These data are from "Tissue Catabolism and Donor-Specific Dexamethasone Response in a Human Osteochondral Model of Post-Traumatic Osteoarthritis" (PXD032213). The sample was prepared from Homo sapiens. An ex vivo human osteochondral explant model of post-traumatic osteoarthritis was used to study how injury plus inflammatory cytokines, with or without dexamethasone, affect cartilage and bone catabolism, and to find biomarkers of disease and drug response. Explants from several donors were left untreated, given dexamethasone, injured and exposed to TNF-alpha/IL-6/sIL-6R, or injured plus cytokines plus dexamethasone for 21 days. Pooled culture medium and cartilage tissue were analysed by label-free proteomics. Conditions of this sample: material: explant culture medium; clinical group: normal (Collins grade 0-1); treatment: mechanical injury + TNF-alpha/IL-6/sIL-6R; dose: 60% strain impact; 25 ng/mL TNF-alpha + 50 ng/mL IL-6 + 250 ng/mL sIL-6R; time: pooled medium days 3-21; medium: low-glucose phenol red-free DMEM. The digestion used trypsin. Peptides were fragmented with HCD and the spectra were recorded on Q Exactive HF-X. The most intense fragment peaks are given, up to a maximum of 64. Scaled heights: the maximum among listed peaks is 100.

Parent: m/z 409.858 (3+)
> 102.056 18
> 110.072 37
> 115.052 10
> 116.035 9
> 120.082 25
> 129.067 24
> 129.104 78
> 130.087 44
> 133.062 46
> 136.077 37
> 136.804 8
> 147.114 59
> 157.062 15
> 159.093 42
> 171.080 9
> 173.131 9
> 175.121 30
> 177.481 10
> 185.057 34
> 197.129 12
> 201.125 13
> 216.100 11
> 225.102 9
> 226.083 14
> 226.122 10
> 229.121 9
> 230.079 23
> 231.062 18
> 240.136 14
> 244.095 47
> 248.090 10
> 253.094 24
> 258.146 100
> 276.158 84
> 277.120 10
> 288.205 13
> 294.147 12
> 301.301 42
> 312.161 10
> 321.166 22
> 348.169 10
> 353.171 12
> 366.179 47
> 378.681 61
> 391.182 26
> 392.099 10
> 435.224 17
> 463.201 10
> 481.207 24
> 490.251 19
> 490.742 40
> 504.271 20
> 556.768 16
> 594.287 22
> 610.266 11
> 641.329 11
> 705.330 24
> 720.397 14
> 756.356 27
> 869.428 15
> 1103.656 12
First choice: N[Deamidated]N[Deamidated]QIDHIDEK (confidence 0.85); alternatively N[Deamidated]NQ[Deamidated]IDHIDEK (confidence 0.10)
Too few site-determining ions to place the modification firmly.
Modifications: deamidation on N1 and deamidation on N2 | Chemical formula: C50H78N14O22 | Matched intensity: 59% | Cleavages seen: 9 of 9 | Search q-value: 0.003
Peaks accounted for (first sequence):
147.114  y1
276.158  y2
391.182  y3
504.271  y4
641.329  y5
321.166  y5(2+)
756.356  y6
378.681  y6(2+)
435.224  y7(2+)
556.768  y9(2+)
231.062  b2
129.104  y1-H2O
130.087  y1-NH3
258.146  y2-H2O
312.161  y5-H2O(2+)
490.251  y8-H2O(2+)
490.742  y8-NH3(2+)
201.125  internal ID-CO
216.100  internal N[Deamidated]Q-CO
229.121  internal ID
244.095  internal N[Deamidated]Q
253.094  internal DH
366.179  internal IDH
481.207  internal DHID
102.056  imm E
110.072  imm H